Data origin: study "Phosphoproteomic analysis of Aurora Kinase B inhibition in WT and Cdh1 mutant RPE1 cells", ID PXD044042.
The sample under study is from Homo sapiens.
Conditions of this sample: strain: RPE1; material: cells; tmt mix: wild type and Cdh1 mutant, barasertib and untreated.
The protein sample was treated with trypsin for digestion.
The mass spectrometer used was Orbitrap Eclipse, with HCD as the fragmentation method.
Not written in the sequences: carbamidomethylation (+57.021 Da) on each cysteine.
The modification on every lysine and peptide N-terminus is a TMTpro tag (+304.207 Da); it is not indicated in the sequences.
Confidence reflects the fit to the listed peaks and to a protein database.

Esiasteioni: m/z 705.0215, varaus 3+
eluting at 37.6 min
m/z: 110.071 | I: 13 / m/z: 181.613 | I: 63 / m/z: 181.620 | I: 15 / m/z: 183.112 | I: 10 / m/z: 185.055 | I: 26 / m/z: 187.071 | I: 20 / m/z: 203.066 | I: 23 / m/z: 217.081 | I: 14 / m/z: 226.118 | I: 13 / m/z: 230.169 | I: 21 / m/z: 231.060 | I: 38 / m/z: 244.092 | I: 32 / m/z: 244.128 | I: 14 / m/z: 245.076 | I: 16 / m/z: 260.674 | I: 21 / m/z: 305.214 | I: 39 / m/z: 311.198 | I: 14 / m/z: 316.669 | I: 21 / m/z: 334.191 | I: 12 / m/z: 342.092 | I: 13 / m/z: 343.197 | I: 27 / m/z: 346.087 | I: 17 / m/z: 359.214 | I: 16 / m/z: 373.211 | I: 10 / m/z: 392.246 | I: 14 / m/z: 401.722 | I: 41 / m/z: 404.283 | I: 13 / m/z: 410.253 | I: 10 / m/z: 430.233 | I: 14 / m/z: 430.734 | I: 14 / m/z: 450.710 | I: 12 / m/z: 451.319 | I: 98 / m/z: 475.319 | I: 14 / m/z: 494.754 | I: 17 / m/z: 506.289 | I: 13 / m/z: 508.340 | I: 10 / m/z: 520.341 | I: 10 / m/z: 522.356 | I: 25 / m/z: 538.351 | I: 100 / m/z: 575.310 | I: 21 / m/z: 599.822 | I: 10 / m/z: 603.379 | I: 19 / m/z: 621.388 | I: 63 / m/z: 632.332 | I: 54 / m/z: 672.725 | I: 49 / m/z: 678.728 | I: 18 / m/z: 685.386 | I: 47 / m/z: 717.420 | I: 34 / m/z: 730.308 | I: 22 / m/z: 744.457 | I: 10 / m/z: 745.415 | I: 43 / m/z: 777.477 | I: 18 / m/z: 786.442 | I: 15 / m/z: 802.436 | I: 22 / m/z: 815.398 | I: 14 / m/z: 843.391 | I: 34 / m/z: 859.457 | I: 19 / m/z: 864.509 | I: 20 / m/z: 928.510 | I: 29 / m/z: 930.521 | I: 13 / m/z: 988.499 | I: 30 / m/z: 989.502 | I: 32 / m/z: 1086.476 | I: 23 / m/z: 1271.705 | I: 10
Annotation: 451.319 -> y1 | 538.351 -> y2 | 685.386 -> y3 | 343.197 -> y3++ | 928.510 -> y6 | 392.246 -> b1 | 506.289 -> b2 | 730.308 -> b4 | 843.391 -> b5 | 1086.476 -> b8 | 520.341 -> y2-H2O | 260.674 -> y2-H2O++ | 621.388 -> y3-CH4SO | 311.198 -> y3-CH4SO++ | 334.191 -> y3-H2O++ | 777.477 -> y5-CH4SO | 864.509 -> y6-CH4SO | 575.310 -> b3-H3PO4 | 632.332 -> b4-H3PO4 | 745.415 -> b5-H3PO4 | 802.436 -> b6-H3PO4 | 859.457 -> b7-H3PO4 | 988.499 -> b8-H3PO4 | 815.398 -> a5 | 187.071 -> internal GE | 226.118 -> internal VSG-H2O | 244.092 -> internal GGE | 244.128 -> internal VSG | 305.214 -> intact tag | 989.502 -> b8-H3PO4 iso1
Match: SNS(ph)GLGGEVSGVM(ox)SK 99%
Chemical formula: C72[13C]14H148N19[15N]4O33PS | Calculated mass: 2112.0419 Da | Precursor error: +0.3 ppm | Explained intensity: 58% | Protein match: LIM domain-containing protein 1 (LIMD1, Q9UGP4) | Residues: 314-328 | Order not fixed by the main ion series: S3-G4, G6-E8, S10-V12